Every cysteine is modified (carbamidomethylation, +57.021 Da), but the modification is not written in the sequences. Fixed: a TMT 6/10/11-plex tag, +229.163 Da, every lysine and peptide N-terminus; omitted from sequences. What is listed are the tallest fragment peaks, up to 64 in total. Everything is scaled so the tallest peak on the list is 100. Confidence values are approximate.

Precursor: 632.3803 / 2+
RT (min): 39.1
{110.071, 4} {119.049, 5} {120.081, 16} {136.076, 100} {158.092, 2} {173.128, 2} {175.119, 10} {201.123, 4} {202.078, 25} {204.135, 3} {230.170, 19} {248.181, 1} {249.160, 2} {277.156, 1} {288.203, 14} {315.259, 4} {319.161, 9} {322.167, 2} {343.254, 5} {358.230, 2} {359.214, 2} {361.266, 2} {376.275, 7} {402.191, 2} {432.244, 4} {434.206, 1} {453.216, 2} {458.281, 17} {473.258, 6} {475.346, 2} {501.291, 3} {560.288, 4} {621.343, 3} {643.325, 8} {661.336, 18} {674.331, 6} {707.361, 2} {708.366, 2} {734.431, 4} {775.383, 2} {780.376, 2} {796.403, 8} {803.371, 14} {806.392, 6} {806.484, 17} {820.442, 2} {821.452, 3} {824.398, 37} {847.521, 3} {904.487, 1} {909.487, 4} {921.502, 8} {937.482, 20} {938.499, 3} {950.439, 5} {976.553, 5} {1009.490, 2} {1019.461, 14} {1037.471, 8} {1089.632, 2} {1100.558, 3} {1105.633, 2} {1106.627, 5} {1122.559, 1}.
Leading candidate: IDYLLELR (prob. 99%)
Mods: only the fixed ones
Matched intensity: 43%
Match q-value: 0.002
Precursor neutral mass: 1262.746 Da
Residues the ladder does not order: none
Ion assignments: imm. Y 136.076, y1-NH3+ 158.092, y1+ 175.119, intact tag 230.170, y2+ 288.203, a1+ 315.259, b1+ 343.254, b2+ 458.281, b3+ 621.343, b4+ 734.431, y6+ 806.484, b5+ 847.521, y7-NH3+ 904.487, y7+ 921.502, b6+ 976.553, b7+ 1089.632

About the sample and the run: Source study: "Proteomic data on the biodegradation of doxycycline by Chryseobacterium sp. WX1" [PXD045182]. Organism(s): Chryseobacterium sp. P567. Cells lysed in 8 M urea/1% SDS with sonication, BCA quantified, reduced, alkylated, digested; peptides TMT-labelled, pooled, fractionated by high-pH C18 UPLC; fractions analysed on Orbitrap Exploris 480. Sample details: strain: WX1; material: cells; time: 24 h; medium: doxycycline degradation medium. Proteolysis was carried out with trypsin. Instrument = Orbitrap Exploris 480; fragmentation = HCD.